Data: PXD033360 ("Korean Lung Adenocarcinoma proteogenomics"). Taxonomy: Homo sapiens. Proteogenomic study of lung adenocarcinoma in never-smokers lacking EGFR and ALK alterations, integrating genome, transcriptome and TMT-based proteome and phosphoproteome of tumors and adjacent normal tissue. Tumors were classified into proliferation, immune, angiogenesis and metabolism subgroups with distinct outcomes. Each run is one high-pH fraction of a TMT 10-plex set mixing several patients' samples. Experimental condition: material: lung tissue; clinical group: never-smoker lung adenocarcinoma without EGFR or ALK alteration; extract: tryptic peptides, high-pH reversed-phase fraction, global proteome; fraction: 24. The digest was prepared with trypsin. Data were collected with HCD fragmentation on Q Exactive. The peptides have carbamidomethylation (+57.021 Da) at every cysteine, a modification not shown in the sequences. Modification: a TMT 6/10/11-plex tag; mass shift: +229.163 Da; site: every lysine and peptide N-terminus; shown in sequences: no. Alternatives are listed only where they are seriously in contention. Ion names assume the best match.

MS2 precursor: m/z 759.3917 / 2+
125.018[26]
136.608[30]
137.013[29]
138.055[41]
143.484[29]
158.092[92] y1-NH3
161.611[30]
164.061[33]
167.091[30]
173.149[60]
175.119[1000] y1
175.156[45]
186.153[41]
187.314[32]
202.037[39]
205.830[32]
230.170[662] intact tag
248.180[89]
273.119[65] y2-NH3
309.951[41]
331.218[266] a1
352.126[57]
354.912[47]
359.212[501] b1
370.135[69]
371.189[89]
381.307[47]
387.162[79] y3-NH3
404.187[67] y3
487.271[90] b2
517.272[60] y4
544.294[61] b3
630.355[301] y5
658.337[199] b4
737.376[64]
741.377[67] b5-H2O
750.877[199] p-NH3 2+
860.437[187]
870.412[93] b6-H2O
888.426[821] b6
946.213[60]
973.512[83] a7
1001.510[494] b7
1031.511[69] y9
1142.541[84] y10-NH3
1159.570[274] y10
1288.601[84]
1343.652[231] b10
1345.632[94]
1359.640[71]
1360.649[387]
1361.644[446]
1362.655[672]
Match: EQGNTELINDR [99%]
Theoretical neutral mass: 1516.7684 Da
Explained intensity: 66%
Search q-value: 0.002
Protein match: Myosin-9 (MYH9, P35579)
Species: Homo sapiens
Observed mass: 1516.769 Da
Stretches of unproven order: T5-E6, N9-D10